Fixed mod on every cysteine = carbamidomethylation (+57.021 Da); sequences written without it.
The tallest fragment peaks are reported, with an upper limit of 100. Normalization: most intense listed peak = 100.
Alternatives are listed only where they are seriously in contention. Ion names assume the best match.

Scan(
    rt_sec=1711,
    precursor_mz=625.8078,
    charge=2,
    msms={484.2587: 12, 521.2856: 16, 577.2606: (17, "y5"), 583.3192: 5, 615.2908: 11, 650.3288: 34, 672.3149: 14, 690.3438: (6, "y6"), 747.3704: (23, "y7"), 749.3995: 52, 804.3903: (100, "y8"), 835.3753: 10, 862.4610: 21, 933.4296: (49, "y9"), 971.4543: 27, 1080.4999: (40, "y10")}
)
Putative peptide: GIFEGGLESADR
Reliability: 99%
Not ruled out: none
Modifications: none; Formula: C53H83N15O20; Theoretical neutral mass: 1249.5939 Da; Explained intensity: 54%; Bond coverage: 6 of 11; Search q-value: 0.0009; Precursor neutral mass: 1249.601 Da; Stretches of unproven order: G1-I2, E8-R12

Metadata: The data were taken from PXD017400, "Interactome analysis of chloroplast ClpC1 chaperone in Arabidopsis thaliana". Source species: Arabidopsis thaliana. Strep-Tactin XT affinity purification, SDS-PAGE, 6 gel slices per lane, in-gel trypsin digestion, nanoLC C18 100 min gradient, Q Exactive data-dependent MS/MS. Sample conditions: material: rosette leaf, StrepTactin affinity eluate. Proteins were digested with trypsin. MS/MS acquired on Q Exactive.